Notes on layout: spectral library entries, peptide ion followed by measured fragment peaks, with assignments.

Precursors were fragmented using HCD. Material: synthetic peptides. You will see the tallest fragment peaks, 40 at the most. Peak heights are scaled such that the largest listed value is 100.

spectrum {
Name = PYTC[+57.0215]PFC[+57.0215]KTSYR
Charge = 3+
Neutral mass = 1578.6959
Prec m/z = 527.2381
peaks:
120.081, 7% [imm(F)]; 129.102, 38%; 131.081, 6%; 133.043, 7% [imm(C(cam))]; 136.076, 7% [imm(Y)]; 147.112, 5%; 159.077, 7%; 171.113, 5%; 175.119, 7% [y1]; 233.128, 54% [a2];
261.123, 23% [b2]; 262.085, 11% [int TC[+57.0215]]; 301.186, 7%; 407.136, 5%; 407.697, 6% [y6++]; 425.214, 8% [y3]; 442.200, 7%; 470.781, 45%; 518.305, 13%; 518.800, 6%;
520.907, 7%; 521.234, 49% [precursor-H2O+++]; 522.197, 13% [b4]; 529.757, 45% [y8++]; 572.352, 13%; 601.265, 5% [y9-NH3++]; 609.773, 29% [y9++]; 654.357, 15% [y5]; 660.296, 100% [y10++]; 677.348, 5%;
684.345, 6%; 725.383, 19%; 732.822, 10% [y11-H2O++]; 740.357, 9%; 741.828, 95% [y11++]; 812.464, 6%; 814.385, 13% [y6]; 895.488, 13%; 925.510, 17%; 1058.507, 26% [y8]
}
Confidence in the match: very strong

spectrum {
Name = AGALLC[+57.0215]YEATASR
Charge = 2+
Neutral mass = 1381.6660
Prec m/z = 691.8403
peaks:
120.081, 11%; 175.119, 10% [y1]; 200.103, 21% [b3]; 201.123, 8%; 242.150, 6% [int GAL]; 268.165, 8%; 274.139, 10%; 285.192, 22% [a4]; 313.187, 36% [b4]; 333.189, 6% [y3];
381.250, 6%; 398.276, 16% [a5]; 426.271, 16% [b5]; 434.235, 7% [y4]; 441.220, 7%; 479.210, 5% [y8++]; 505.273, 13% [y5]; 535.749, 6% [y9++]; 589.289, 8%; 617.797, 9%;
623.327, 7%; 627.320, 8%; 628.322, 10%; 634.315, 19% [y6]; 661.336, 7%; 682.327, 11%; 682.831, 13% [precursor-H2O++]; 686.298, 8%; 710.359, 7%; 739.337, 13%;
740.337, 17%; 740.406, 7%; 741.412, 8%; 757.348, 8%; 797.378, 40% [y7]; 854.381, 8%; 869.449, 8%; 870.451, 13%; 957.409, 100% [y8]; 1070.492, 54% [y9]
}
Confidence in the match: very strong

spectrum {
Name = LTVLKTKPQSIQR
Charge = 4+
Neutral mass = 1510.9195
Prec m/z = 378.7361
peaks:
110.071, 9%; 120.081, 12%; 129.102, 52%; 130.086, 5%; 136.076, 8%; 147.113, 8%; 173.128, 64% [int TV-CO]; 175.119, 11% [y1]; 185.165, 8%; 187.144, 8% [a2];
201.123, 28% [int TV]; 215.139, 5% [b2]; 230.150, 10% [int KT]; 242.186, 10% [int LK]; 303.177, 13% [y2]; 364.706, 15% [y6++]; 372.871, 9%; 400.246, 24% [y10+++]; 416.256, 5%; 418.722, 6%;
419.217, 8%; 428.753, 7% [y7++]; 433.270, 18% [y11+++]; 446.242, 7%; 460.950, 12%; 461.284, 13%; 462.765, 8%; 466.952, 100% [y12+++]; 470.281, 14%; 479.277, 26% [y8++];
503.294, 13% [y4]; 510.268, 5%; 517.258, 6%; 534.814, 7% [y9-NH3++]; 543.324, 50% [y9++]; 590.859, 8% [y10-H2O++]; 591.360, 8% [y10-H2O++ 13C]; 599.866, 89% [y10++]; 728.403, 44% [y6]; 957.553, 9% [y8]
}
Confidence in the match: very strong

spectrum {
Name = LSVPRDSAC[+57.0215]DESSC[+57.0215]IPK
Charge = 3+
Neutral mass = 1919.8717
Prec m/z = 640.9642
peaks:
120.081, 3%; 129.102, 11% [y1-H2O]; 133.043, 4% [imm(C(cam))]; 136.076, 9%; 147.113, 7% [y1]; 173.128, 9% [a2]; 175.119, 3%; 181.097, 4%; 183.113, 3% [b2-H2O]; 201.123, 15% [b2];
226.155, 3% [y2-H2O]; 244.165, 27% [y2]; 282.181, 15% [b3-H2O]; 292.129, 8%; 548.226, 4% [y9++]; 559.278, 4%; 604.311, 6% [y5]; 618.983, 8%; 628.986, 4%; 631.796, 4%;
632.308, 3%; 634.308, 3%; 634.638, 7%; 634.982, 5%; 635.299, 3%; 691.344, 17% [y6]; 765.410, 6%; 802.315, 7%; 802.847, 4%; 811.350, 100% [y14++];
814.944, 17%; 820.387, 9% [y7]; 826.441, 10% [b8]; 837.914, 3%; 860.884, 30% [y15++]; 886.437, 3%; 904.400, 39% [y16++]; 931.357, 4%; 935.412, 11% [y8]; 1378.543, 5%
}
Confidence in the match: very strong

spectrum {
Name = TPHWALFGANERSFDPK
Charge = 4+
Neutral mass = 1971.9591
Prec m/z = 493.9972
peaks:
120.081, 32% [imm(F)]; 129.102, 8% [y1-H2O]; 147.113, 7% [y1]; 201.123, 2%; 226.155, 10% [y2-H2O]; 233.165, 2%; 235.119, 3% [int PH]; 244.165, 100% [y2]; 283.147, 6%; 297.145, 5% [b5++];
324.145, 3% [int HW]; 339.690, 10%; 344.681, 3% [b6-H2O++]; 353.687, 4% [b6++]; 395.182, 6% [int HWA]; 413.224, 5%; 423.206, 3% [y11+++]; 492.232, 3% [int PHWA]; 506.235, 2% [int RSFD]; 508.266, 6% [int HWAL];
512.728, 12%; 532.261, 3% [y9++]; 560.773, 33% [y10++]; 575.272, 4% [b5-H2O]; 593.283, 20% [b5]; 605.321, 4% [int PHWAL]; 624.645, 3% [y16+++]; 634.306, 31% [y11++]; 639.872, 3%; 640.370, 3%;
683.386, 9%; 688.358, 5% [b6-H2O]; 690.847, 4% [b12++]; 706.367, 22% [b6]; 749.321, 10%; 814.884, 4%; 820.358, 6%; 877.380, 37%; 910.457, 3% [b8]; 1024.448, 21%
}
Confidence in the match: very strong